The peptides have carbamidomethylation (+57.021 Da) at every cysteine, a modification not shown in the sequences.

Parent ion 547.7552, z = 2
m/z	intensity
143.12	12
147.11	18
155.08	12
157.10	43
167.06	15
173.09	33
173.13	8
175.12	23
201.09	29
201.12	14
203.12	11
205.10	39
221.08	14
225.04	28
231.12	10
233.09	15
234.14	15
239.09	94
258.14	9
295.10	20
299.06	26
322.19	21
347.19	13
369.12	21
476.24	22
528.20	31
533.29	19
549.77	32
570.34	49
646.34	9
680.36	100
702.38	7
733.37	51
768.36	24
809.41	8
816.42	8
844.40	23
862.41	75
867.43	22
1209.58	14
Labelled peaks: y8 = 862.41 | y7 = 733.37 | a2 = 205.10 | y8-H2O = 844.40 | y4 = 476.24 | y1 = 147.11 | b2 = 233.09 | y3 = 347.19 | y6 = 646.34 | y2-H2O = 258.14
Rank 1: TMESGLEAEK (confidence 0.99)
PTMs: none | Monoisotopic mass: 1093.4961 Da | Explained intensity: 26% | Bonds covered: 6 of 9 | Protein match: Ras association domain-containing protein 8 (RASSF8, Q8NHQ8) | Organism: Homo sapiens | Precursor neutral mass: 1093.496 Da | Stretches of unproven order: T1-M2, G5-L6, A8-E9

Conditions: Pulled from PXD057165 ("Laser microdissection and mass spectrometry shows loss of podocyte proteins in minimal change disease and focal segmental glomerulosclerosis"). Biological source: Homo sapiens. Sample conditions: material: kidney glomeruli (laser-microdissected, FFPE biopsy); clinical group: membranous nephropathy. Enzyme used for proteolysis: trypsin. Measurements were performed with Q Exactive as the instrument.